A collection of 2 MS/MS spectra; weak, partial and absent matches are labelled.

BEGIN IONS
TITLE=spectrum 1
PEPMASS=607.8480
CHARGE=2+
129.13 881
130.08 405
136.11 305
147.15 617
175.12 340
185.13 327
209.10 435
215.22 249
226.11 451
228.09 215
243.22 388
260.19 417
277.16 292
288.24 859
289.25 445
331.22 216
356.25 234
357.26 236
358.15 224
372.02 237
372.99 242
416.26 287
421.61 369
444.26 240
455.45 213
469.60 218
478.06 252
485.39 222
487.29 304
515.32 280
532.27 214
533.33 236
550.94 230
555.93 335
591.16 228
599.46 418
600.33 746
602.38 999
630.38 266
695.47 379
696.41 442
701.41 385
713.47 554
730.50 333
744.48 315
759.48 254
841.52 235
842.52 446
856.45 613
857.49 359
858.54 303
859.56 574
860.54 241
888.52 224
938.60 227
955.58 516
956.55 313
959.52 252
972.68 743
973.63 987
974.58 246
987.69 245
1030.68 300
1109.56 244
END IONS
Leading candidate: no reliable match

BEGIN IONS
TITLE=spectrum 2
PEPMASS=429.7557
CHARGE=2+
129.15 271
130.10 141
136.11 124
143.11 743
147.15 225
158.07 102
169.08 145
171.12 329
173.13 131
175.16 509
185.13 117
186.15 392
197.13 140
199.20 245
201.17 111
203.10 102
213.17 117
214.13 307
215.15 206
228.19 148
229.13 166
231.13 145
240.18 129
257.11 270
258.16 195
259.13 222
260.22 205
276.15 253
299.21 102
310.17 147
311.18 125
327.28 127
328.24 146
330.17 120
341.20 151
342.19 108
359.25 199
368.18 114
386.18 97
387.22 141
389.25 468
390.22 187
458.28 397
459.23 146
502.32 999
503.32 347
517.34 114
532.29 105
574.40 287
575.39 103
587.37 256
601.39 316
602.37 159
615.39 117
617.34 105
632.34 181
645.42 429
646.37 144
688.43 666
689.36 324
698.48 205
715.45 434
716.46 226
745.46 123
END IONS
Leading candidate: AAN[Deamidated]VLITR
Probability: 0.99
Close rivals: none in contention
Mods: deamidation on N3 | Molecular formula: C37H67N11O12 | Protein: Cyclin-dependent kinase 9 (CDK9, P50750)
Matched peaks: 175.16: y1 | 276.15: y2 | 389.25: y3 | 502.32: y4 | 601.39: y5 | 716.46: y6 | 143.11: b2 | 158.07: y1-NH3 | 259.13: y2-NH3 | 240.18: b3-H2O | 503.32: y4 iso1 | 602.37: y5 iso1

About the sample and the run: Organism of origin: Homo sapiens. The mass spectrometer was Orbitrap Fusion. Fragments were measured at unit resolution, so match them within 0.5 m/z.